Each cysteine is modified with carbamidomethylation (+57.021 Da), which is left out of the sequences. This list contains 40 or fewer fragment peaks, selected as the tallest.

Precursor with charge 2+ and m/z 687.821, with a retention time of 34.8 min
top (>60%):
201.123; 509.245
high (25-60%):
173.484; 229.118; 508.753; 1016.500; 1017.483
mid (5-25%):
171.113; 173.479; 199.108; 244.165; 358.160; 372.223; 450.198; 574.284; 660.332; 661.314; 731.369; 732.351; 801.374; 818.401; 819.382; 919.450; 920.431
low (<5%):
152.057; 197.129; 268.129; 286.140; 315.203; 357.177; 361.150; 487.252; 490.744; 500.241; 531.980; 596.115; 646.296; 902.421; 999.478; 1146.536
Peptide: DLEPTSASSN[Deamidated]GAPK
Chance of being right: 99%
Modified residues: deamidation on N10
Theoretical neutral mass: 1373.6311 Da
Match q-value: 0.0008
Protein: plant cystathionine gamma-synthase (CHLRE_03g144627v5, A8J355)
Organism: Chlamydomonas reinhardtii
Annotated peaks:
m/z 201.12: a(2)
m/z 509.25: y(11)++
m/z 1017.48: y(11)
m/z 229.12: b(2)
m/z 244.17: y(2)
m/z 819.38: y(9)
m/z 372.22: y(4)
m/z 920.43: y(10)
m/z 358.16: b(3)
m/z 661.31: y(7)
m/z 199.11: PT internal
m/z 732.35: y(8)
m/z 171.11: PT-CO internal
m/z 574.28: y(6)
m/z 315.20: y(3)
m/z 487.25: y(5)
m/z 999.48: y(11)-H2O
m/z 1146.54: y(12)
m/z 500.24: y(11)-H2O++
m/z 268.13: PTS-H2O internal
m/z 902.42: y(10)-H2O
m/z 357.18: PTSA internal
m/z 286.14: PTS internal

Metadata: The biological material was derived from Chlamydomonas reinhardtii. Experimental condition: material: soluble secretome of mating gametes; extract: SDS-PAGE gel slice, tryptic digest. Protein cleavage by trypsin. Fragmentation by HCD; spectra measured on Orbitrap Fusion.